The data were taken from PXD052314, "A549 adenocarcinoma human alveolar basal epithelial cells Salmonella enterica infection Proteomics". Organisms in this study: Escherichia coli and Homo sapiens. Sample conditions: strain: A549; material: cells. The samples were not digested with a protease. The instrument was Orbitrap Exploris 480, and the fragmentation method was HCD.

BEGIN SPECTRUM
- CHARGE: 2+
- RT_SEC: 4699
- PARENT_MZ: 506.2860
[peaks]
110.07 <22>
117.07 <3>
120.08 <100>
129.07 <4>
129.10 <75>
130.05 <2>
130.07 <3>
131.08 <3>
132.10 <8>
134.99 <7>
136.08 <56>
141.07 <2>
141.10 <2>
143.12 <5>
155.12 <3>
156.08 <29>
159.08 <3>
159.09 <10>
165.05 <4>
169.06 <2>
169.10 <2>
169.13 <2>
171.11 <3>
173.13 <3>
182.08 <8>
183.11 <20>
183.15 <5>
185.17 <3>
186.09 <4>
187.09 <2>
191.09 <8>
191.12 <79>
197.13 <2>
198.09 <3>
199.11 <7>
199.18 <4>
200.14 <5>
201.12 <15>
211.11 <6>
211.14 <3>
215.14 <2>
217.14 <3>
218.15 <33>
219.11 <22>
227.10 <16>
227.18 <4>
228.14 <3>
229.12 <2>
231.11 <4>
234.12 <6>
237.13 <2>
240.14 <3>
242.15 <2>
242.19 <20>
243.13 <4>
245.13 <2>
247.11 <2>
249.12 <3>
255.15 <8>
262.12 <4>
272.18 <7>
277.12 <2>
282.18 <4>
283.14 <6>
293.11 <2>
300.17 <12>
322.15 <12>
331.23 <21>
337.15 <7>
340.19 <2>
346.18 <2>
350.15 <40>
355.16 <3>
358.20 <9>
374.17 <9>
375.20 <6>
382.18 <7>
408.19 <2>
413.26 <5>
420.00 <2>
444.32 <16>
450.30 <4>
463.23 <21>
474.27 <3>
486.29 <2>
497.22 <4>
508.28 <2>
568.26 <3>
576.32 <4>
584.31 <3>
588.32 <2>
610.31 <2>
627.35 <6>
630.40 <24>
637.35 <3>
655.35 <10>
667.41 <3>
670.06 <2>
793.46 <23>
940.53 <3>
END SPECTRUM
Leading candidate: AFYWILKA [0.99]
Mass error: -1.5 ppm | Cleavages seen: 6 of 7 | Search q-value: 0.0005 | Protein's organism: Homo sapiens | Order not shown by the fragments: K7-A8
Assignments: 120.08 -> F immonium, 136.08 -> Y immonium, 159.09 -> W immonium, 191.12 -> a(2), 199.18 -> int(IL-CO), 200.14 -> y(2)-H2O, 201.12 -> y(2)-NH3, 218.15 -> y(2), 219.11 -> b(2), 227.18 -> int(IL), 242.19 -> int(LK), 272.18 -> int(WI-CO), 300.17 -> int(WI), 322.15 -> int(YW-CO), 331.23 -> y(3), 350.15 -> int(YW), 382.18 -> b(3), 413.26 -> int(WIL), 444.32 -> y(4), 463.23 -> int(YWI), 497.22 -> int(FYW), 568.26 -> b(4), 576.32 -> int(YWIL), 630.40 -> y(5), 793.46 -> y(6), 940.53 -> y(7)